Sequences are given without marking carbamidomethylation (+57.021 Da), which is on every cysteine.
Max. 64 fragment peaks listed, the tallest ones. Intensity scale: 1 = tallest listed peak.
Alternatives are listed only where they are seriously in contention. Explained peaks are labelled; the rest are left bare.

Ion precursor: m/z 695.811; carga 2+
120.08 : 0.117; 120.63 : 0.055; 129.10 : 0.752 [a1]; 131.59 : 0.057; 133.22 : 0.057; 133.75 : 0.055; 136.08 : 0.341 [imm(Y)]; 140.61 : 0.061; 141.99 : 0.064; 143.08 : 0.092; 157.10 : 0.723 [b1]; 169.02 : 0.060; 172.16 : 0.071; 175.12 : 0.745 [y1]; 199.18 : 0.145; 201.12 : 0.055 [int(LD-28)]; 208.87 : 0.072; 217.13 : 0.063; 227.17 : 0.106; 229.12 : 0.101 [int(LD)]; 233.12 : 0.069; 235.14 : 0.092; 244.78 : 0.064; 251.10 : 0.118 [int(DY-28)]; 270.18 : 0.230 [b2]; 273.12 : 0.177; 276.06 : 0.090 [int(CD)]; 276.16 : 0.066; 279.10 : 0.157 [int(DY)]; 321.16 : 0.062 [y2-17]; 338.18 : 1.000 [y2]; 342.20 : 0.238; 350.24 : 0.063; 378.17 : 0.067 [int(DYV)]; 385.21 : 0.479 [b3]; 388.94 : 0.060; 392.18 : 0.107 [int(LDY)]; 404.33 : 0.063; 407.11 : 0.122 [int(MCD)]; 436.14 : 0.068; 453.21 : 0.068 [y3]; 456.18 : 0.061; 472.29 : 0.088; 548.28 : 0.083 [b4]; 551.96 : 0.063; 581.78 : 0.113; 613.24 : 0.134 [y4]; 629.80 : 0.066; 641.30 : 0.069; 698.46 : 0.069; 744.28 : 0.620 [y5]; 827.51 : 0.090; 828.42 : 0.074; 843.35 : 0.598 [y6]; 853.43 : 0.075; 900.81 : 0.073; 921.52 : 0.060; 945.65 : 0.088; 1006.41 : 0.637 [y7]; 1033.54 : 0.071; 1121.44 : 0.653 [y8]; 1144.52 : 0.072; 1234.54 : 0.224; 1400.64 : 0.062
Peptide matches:
1. (+43.01)-LLDYVMCDYR [99%]
PTMs: carbamylation on the N-terminus | Formula: C60H91N15O19S2 | Monoisotopic mass: 1389.6057 Da | Cleavages seen: 9 of 9 | Source protein: Trafficking protein particle complex subunit 11 (TRAPPC11, Q7Z392)

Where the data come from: In terms of species, the sample is from Homo sapiens. Recorded for this sample: clinical group: histologically normal; time: adult; material: monocytes; extract: basic reversed-phase peptide fractionation; method: basic reversed-phase fractionation, LTQ Orbitrap Elite; fraction: 17. The proteins were cleaved with trypsin. The fragments were produced by HCD.